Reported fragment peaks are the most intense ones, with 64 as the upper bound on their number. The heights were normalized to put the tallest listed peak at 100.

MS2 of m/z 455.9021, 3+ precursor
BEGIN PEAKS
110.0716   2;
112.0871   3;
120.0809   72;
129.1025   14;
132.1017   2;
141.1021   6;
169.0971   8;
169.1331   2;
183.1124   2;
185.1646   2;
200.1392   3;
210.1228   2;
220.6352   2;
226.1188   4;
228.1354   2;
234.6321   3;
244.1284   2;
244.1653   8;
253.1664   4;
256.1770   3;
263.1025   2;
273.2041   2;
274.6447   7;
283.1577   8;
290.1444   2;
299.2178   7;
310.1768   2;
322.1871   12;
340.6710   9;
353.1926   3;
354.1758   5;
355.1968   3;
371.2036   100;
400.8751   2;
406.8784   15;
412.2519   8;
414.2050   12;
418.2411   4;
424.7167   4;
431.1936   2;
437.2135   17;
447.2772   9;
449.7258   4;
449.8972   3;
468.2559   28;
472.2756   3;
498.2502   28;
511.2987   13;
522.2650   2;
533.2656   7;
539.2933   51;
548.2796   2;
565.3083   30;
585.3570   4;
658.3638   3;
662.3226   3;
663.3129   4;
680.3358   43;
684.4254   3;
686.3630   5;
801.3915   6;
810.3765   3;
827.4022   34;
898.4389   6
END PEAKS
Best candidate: RVDPAFDKDRF
Conf.: high, 99%
PTMs: none; Molecular formula: C61H92N18O18; Monoisotopic mass: 1364.6837 Da; Precursor mass error: +0.6 ppm; Matched intensity: 82%; Cleavages seen: 8 of 10; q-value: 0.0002; Protein's organism: Homo sapiens; Observed mass: 1364.684 Da
Interpreted peaks:
R-NH3 immonium	112.09
b2-NH3^2	120.08
internal PA-CO	141.10
internal PA	169.10
b4-NH3^2	226.12
b4^2	234.63
internal DK	244.13
b2	256.18
internal FD	263.10
y4-NH3^2	274.64
y4^2	283.16
y2	322.19
y5^2	340.67
b3-H2O	353.19
b3-NH3	354.18
b3	371.20
y6^2	414.21
internal DPAF	431.19
y3	437.21
y7^2	449.73
p-H2O^3	449.90
b4	468.26
y8^2	498.25
a5	511.30
b5-NH3	522.27
b5	539.29
y4-NH3	548.28
y4	565.31
a6	658.36
y5-H2O	662.32
y5-NH3	663.31
y5	680.34
b6	686.36
b7	801.39
y6-NH3	810.38
y6	827.40
y7	898.44

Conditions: Species sampled: Homo sapiens. Sample conditions: material: prefrontal cortex, sarkosyl-insoluble filament extract; clinical group: FTLD-TDP type C; extract: sarkosyl-insoluble, chymotrypsin digest; fraction: 2. For digestion, chymotrypsin was used. Instrument = Q Exactive Plus; fragmentation = HCD.